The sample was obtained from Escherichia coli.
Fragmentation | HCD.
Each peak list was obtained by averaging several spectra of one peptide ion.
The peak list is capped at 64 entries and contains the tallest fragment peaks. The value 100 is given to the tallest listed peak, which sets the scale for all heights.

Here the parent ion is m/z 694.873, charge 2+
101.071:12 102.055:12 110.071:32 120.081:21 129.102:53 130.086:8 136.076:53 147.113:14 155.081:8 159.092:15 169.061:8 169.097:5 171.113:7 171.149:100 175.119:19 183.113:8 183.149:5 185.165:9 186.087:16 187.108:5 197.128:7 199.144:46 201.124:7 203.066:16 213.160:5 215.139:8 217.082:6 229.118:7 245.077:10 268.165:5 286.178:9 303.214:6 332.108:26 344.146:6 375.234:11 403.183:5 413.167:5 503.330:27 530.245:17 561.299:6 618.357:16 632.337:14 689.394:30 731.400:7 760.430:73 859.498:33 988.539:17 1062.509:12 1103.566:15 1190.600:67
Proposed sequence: VVSDEVAADTVRK
Conf.: 99%
Elemental formula: C58H101N17O22 | Calculated monoisotopic mass: 1387.7307 Da | Share of listed intensity explained: 70% | Cleavages seen: 10 of 12 | From protein: PTS system mannose-specific EIIAB component (manX, P69797) | Location: 193-205 | Species: Escherichia coli
Explained peaks:
102.055,immonium E
129.102,y1-H2O
130.086,y1-NH3
147.113,y1
169.097,VS-H2O internal
171.113,VA internal
171.149,a2
183.113,TV-H2O internal
187.108,VS internal
199.144,b2
201.124,TV internal
203.066,SD internal
217.082,DT internal
229.118,EV internal
245.077,DE internal
268.165,b3-H2O
286.178,b3
303.214,y2
332.108,SDE internal
344.146,DEV internal
503.330,y4
530.245,b5
618.357,y5
689.394,y6
760.430,y7
859.498,y8
988.539,y9
1103.566,y10
1190.600,y11